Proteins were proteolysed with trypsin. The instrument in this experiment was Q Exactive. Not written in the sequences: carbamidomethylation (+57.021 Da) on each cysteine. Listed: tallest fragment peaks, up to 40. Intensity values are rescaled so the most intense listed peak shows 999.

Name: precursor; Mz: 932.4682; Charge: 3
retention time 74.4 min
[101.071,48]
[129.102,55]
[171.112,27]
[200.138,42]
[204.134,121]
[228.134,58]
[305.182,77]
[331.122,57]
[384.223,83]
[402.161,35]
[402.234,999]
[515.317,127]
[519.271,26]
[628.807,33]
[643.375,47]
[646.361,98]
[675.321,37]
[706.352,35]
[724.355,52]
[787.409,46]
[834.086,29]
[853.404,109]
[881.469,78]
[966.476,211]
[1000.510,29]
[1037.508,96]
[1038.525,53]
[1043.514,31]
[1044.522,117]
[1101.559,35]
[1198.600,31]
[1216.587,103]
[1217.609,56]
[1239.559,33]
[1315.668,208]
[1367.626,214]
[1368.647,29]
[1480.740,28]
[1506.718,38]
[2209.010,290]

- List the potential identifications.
  GLSEHTVEIASDQIVDTDELQIPTGK [0.99]

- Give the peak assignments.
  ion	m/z
Imm-Q	101.071
y1-H2O	129.102
b2	171.112
y2	204.134
y3	305.182
int. SDQ	331.122
y4-H2O	384.223
int. ASDQ	402.161
y4	402.234
y5	515.317
b10++	519.271
y6	643.375
b13-H2O++	675.321
b7-H2O	706.352
b7	724.355
b8	853.404
b9	966.476
b10	1037.508
y10	1101.559
y11-H2O	1198.600
y11	1216.587
y12	1315.668
b13	1367.626
b14	1480.740

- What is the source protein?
  Galactose mutarotase (CG32444-RA, B5RJN5), residues 213 to 238; number of other genes with the same peptide: 1.

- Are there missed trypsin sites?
  Missed sites: 0.